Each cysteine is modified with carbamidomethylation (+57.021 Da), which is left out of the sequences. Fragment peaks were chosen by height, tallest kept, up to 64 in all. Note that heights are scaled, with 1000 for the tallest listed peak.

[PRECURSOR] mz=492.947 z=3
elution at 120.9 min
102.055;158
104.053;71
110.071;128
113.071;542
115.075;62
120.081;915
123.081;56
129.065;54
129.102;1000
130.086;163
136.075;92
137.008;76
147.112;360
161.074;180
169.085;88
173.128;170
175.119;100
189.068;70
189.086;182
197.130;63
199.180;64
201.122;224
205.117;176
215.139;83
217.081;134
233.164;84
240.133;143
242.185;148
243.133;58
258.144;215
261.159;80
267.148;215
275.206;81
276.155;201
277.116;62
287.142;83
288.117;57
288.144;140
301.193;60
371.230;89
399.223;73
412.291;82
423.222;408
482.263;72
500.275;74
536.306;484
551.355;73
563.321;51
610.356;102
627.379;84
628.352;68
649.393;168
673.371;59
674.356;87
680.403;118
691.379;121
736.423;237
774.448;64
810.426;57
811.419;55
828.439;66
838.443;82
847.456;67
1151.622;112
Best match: IKELEQSLLFEK
Est. probability: 0.99
Alternative assignments: none
Chemical formula: C68H113N15O21
Monoisotopic mass: 1475.8235 Da
Intensity explained: 50%
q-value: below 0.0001
Fragment assignments: 102.06 = E immonium, 120.08 = F immonium, 129.10 = y1-H2O, 130.09 = y1-NH3, 147.11 = y1, 242.19 = b2, 258.14 = y2-H2O, 276.16 = y2, 371.23 = b3, 423.22 = y3, 536.31 = y4, 649.39 = y5, 673.37 = y11-H2O++, 736.42 = y6, 810.43 = b7-H2O, 811.42 = b7-NH3, 828.44 = b7, 847.46 = y7-NH3

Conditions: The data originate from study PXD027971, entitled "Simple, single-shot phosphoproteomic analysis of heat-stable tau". Species listed for the study: Macaca mulatta and Rattus norvegicus. Recorded for this sample: material: dorsolateral prefrontal cortex; time: 28.6 years of age; age group: aged; extract: heat-stable fraction, total lysate (unenriched). Enzyme used for proteolysis: trypsin. Measurements were performed with Q Exactive as the instrument.